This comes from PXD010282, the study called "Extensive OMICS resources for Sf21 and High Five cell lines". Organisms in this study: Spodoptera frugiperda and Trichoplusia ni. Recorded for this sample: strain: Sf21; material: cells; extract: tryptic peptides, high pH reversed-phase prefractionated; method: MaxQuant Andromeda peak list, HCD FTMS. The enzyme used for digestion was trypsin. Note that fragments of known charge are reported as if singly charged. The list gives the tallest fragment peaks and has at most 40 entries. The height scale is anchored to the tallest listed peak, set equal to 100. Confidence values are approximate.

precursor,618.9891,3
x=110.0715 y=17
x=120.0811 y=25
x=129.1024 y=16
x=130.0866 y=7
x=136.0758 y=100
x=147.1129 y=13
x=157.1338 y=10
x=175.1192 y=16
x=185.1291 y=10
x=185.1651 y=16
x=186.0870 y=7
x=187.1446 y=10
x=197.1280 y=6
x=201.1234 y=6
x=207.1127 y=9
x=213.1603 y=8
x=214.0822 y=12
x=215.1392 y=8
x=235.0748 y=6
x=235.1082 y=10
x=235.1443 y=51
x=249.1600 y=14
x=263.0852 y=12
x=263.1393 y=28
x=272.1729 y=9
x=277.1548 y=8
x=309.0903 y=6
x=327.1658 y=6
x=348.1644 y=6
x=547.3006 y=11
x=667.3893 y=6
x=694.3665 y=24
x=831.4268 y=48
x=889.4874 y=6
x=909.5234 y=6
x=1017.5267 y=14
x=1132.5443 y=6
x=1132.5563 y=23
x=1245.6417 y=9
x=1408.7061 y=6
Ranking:
* VYIAYLDSVHFFQPR, 0.99
Modifications: none
Chemical formula: C90H127N21O22
Backbone bonds with an ion: 10 of 14
Neutral mass: 1853.945 Da
Ions assigned: 175.12 = y1; 272.17 = y2; 547.30 = y4; 694.37 = y5; 831.43 = y6; 1017.53 = y8; 1132.56 = y9; 1245.64 = y10; 1408.71 = y11; 263.14 = b2; 235.14 = a2; 157.13 = IA-28 internal; 185.13 = IA internal; 207.11 = AY-28 internal; 235.11 = AY internal; 249.16 = YI-28 internal; 277.15 = YI internal; 110.07 = imm(H); 120.08 = imm(F); 136.08 = imm(Y)